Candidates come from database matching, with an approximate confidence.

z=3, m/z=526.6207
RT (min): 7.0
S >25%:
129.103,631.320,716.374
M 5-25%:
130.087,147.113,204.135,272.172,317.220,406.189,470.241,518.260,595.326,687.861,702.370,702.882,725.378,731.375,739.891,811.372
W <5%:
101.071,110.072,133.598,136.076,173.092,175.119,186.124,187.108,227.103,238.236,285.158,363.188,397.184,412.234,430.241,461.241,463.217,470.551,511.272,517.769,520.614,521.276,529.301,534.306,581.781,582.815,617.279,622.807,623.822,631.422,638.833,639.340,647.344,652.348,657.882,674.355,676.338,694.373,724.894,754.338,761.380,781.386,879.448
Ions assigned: 147.113 -> y1 +K, 204.135 -> y2 +G, 317.220 -> y3 +L, 529.301 -> y5 +PD, 534.306 -> y9 2+, 647.344 -> y11 2+ +PE, 739.891 -> y13 2+ +GQ, 285.158 -> b3 +VGQ, 412.234 -> b7 2+, 631.320 -> b11 2+, 687.861 -> b12 2+ +L, 716.374 -> b13 2+ +G, 130.087 -> y1-NH3, 186.124 -> y2-H2O, 187.108 -> y2-NH3, 638.833 -> y11-NH3 2+, 702.370 -> y12-H2O 2+, 731.375 -> y13-NH3 2+, 622.807 -> b11-NH3 2+, 129.103 -> a2, 520.614 -> p-H2O 3+, 227.103 -> internal PE, 101.071 -> imm. Q, 639.340 -> y11-NH3 2+ 13C
ID: VGQPERRPEPDLGK [very high]
PTMs: none
Formula: C67H112N22O22
Calculated mass: 1576.8322 Da
Explained intensity: 66%
Backbone bonds with an ion: 8 of 13
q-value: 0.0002
Source protein: Histidine biosynthesis bifunctional protein HisIE (hisI, A0A8S0WQ58)

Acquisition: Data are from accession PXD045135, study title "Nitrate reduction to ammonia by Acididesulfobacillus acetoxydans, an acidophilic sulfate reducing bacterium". Derived from Acididesulfobacillus acetoxydans. Experimental condition: strain: DSM 29876; material: cells; medium: anoxic basal medium with glycerol and yeast extract; time: mid-exponential phase; treatment: sulfate as electron acceptor (20 mM sulfate). The digest was prepared with trypsin. The mass spectrometer used was Orbitrap Exploris 480, with HCD as the fragmentation method.